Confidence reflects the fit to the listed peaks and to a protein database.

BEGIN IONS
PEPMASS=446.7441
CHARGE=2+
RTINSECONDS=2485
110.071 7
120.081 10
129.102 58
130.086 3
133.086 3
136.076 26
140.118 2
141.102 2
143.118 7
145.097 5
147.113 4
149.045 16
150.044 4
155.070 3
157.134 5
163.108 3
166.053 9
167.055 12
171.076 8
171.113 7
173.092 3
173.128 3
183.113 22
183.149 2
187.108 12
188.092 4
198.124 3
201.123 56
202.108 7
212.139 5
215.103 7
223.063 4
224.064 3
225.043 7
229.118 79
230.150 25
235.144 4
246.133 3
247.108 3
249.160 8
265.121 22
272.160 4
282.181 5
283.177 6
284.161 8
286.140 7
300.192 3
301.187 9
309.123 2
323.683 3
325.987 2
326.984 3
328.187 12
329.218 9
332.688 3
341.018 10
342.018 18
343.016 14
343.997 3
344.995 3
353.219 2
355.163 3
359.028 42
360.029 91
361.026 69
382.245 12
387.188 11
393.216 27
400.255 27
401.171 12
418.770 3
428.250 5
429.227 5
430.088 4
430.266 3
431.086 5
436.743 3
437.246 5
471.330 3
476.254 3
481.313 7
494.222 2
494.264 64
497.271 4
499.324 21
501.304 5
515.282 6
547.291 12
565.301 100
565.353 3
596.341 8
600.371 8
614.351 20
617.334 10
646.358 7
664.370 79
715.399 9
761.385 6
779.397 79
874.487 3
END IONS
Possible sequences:
- IDVATKVM[+15.9949] (prob. 99%)
Mods: oxidation on M8
Calculated monoisotopic mass: 891.4736 Da
Matched intensity: 53%
Source protein: Carbamoyl-phosphate synthase [ammonia], mitochondrial (CPS1, P31327)
Position in protein: 1276-1283
Taxon: Homo sapiens
Matched peaks: 166.053 [y1], 265.121 [y2], 393.216 [y3], 494.264 [y4], 565.301 [y5], 664.370 [y6], 332.688 [y6²⁺], 779.397 [y7], 229.118 [b2], 328.187 [b3], 329.218 [y3-CH4SO], 430.266 [y4-CH4SO], 476.254 [y4-H2O], 501.304 [y5-CH4SO], 547.291 [y5-H2O], 600.371 [y6-CH4SO], 646.358 [y6-H2O], 323.683 [y6-H2O²⁺], 715.399 [y7-CH4SO], 761.385 [y7-H2O], 201.123 [a2], 300.192 [a3], 143.118 [int VA-CO], 145.097 [int AT-CO], 171.113 [int VA], 173.092 [int AT], 187.108 [int DV-CO], 212.139 [int TK-H2O], 215.103 [int DV], 230.150 [int TK], 272.160 [int VAT], 283.177 [int ATK-H2O], 286.140 [int DVA], 301.187 [int ATK], 387.188 [int DVAT], 400.255 [int VATK]

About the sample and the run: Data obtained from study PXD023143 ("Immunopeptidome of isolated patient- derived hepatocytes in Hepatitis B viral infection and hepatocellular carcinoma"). Sampled organism(s): Homo sapiens. The sample: extract: HLA-I bound peptides (immunoprecipitation). Undigested sample; no protease applied. These are HCD spectra acquired on Orbitrap Fusion Lumos.